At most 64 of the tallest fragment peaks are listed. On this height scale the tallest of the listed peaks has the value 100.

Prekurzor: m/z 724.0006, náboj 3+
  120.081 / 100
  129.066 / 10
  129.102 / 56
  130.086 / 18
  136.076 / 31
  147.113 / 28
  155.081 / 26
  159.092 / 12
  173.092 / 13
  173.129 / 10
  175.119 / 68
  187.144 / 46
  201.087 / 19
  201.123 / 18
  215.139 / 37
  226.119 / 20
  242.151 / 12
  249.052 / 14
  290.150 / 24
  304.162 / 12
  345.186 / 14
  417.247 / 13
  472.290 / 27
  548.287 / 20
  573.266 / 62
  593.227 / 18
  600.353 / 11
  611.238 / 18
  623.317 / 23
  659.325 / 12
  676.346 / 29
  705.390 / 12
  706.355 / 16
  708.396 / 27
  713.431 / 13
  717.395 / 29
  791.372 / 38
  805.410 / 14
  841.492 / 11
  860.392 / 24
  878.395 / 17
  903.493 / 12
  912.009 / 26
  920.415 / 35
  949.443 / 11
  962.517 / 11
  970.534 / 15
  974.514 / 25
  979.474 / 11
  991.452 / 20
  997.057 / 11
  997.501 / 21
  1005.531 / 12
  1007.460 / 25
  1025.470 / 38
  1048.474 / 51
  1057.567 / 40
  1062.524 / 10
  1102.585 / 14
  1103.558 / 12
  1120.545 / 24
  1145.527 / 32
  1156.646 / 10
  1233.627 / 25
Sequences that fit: {"EESQHPLGFPGAEDQMLER": "99%"}
Mods: none; Theoretical neutral mass: 2168.9797 Da; Explained intensity: 48%; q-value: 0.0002; Measured neutral mass: 2168.980 Da
What each peak is: 175.119 = y1, 304.162 = y2, 417.247 = y3, 548.287 = y4, 676.346 = y5, 791.372 = y6, 920.415 = y7, 991.452 = y8, 1048.474 = y9, 1145.527 = y10, 573.266 = y10^2+, 611.238 = b5, 878.395 = b8, 1025.470 = b9, 659.325 = y5-NH3, 593.227 = b5-H2O, 860.392 = b8-H2O, 1007.460 = b9-H2O, 129.066 = int GA, 155.081 = int PG, 173.092 = int AE-CO, 201.087 = int AE, 226.119 = int PGA, 120.081 = imm F

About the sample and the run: The sample was digested using trypsin. MS2 fragmentation method: HCD.